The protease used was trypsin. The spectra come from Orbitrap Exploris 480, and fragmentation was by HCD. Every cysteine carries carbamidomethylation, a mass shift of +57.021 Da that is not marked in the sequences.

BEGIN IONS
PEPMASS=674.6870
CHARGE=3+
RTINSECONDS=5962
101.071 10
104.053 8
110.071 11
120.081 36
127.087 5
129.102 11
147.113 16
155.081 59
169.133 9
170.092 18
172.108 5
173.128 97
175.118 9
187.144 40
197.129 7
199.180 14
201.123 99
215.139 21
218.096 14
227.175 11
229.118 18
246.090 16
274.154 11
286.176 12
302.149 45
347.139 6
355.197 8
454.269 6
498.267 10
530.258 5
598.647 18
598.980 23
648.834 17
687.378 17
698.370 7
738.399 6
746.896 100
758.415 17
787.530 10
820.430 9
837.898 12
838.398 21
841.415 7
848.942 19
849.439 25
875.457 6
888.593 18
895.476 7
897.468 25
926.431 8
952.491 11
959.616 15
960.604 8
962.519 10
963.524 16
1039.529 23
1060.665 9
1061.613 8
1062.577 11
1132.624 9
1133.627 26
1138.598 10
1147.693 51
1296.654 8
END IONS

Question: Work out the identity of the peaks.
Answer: 110.071 is H immonium | 120.081 is F immonium | 175.118 is y1 | 201.123 is a2 | 229.118 is b2 | 302.149 is internal PGF | 355.197 is internal PVSA | 454.269 is internal PVSAV | 498.267 is internal PGFPV | 530.258 is b5 | 598.647 is y19+++ | 598.980 is y19+++ isotope | 648.834 is y14++ | 687.378 is y7 | 698.370 is y15++ | 746.896 is y16++ | 758.415 is y8 | 820.430 is y17++ | 848.942 is y18++ | 849.439 is y18++ isotope | 895.476 is y9 | 897.468 is y19++ | 952.491 is y10 | 1039.529 is y11 | 1138.598 is y12 | 1296.654 is y14

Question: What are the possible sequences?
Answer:
1) DLPGFPVSAVSGHAGEVVAGR (prob. 0.99)
Likely co-fragmented peptide: TVSTATLTTVLLK, charge 2, m/z 674.41; its peaks: 147.113 is y1 | 787.530 is y7 | 959.616 is y9 | 1060.665 is y10 | 1147.693 is y11